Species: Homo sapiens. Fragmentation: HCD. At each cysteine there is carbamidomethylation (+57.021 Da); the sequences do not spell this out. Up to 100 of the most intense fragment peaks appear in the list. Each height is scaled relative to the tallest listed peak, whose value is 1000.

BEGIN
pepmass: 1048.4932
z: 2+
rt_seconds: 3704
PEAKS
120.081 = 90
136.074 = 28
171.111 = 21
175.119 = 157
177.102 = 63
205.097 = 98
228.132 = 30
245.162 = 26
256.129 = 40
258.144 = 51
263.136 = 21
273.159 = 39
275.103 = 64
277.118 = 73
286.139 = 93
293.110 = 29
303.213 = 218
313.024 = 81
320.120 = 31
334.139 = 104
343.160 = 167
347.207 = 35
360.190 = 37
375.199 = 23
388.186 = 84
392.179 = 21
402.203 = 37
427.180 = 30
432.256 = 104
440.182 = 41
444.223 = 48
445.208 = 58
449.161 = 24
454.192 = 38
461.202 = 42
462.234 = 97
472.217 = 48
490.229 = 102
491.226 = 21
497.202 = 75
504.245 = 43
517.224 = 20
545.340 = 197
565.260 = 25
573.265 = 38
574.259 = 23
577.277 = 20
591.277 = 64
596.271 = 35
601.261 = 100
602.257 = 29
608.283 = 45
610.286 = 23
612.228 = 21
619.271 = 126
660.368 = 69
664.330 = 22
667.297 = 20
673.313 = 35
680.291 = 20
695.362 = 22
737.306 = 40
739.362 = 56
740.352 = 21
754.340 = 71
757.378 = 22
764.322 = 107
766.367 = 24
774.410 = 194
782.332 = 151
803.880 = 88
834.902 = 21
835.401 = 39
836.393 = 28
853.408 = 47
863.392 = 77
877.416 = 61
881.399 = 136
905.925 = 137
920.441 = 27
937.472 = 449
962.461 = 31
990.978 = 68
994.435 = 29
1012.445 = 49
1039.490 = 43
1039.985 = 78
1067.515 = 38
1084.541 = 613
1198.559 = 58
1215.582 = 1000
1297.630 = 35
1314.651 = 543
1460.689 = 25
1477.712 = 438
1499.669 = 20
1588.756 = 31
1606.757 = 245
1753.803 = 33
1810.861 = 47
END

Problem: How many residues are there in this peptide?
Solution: 17 residues in total.

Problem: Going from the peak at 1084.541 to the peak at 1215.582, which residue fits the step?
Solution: The observed gap, 131.041, agrees with the residue mass of methionine (M), 131.040.

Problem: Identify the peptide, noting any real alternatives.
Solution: DGLGFEYVMFYNDIEKR
Conf.: 99%

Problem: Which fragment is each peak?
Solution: 120.081 = imm F, 136.074 = imm Y, 171.111 = int. GL, 175.119 = y1, 177.102 = int. GF-CO, 205.097 = int. GF, 228.132 = int. GLG, 258.144 = a3, 263.136 = int. YV, 275.103 = int. EY-H2O, 277.118 = int. FE, 286.139 = b3, 293.110 = int. EY, 303.213 = y2, 334.139 = int. GFE, 343.160 = b4, 375.199 = int. GLGF, 392.179 = int. EYV, 432.256 = y3, 440.182 = int. FEY, 462.234 = a5, 472.217 = b5-H2O, 490.229 = b5, 497.202 = int. GFEY, 545.340 = y4, 591.277 = a6, 601.261 = b6-H2O, 619.271 = b6, 660.368 = y5, 739.362 = y11²⁺, 754.340 = a7, 757.378 = y6-NH3, 764.322 = b7-H2O, 774.410 = y6, 782.332 = b7, 803.880 = y12²⁺, 853.408 = a8, 863.392 = b8-H2O, 877.416 = y13²⁺, 881.399 = b8, 905.925 = y14²⁺, 920.441 = y7-NH3, 937.472 = y7, 962.461 = y15²⁺, 990.978 = y16²⁺, 994.435 = b9-H2O, 1012.445 = b9, 1039.490 = precursor-H2O²⁺, 1039.985 = precursor-NH3²⁺, 1067.515 = y8-NH3, 1084.541 = y8, 1198.559 = y9-NH3, 1215.582 = y9, 1297.630 = y10-NH3, 1314.651 = y10, 1460.689 = y11-NH3, 1477.712 = y11, 1588.756 = y12-H2O, 1606.757 = y12

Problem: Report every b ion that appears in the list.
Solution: b3, b4, b5, b6, b7, b8 and b9.

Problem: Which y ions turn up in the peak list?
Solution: y1, y2, y3, y4, y5, y6, y7, y8, y9, y10, y11, y12, y13, y14, y15 and y16.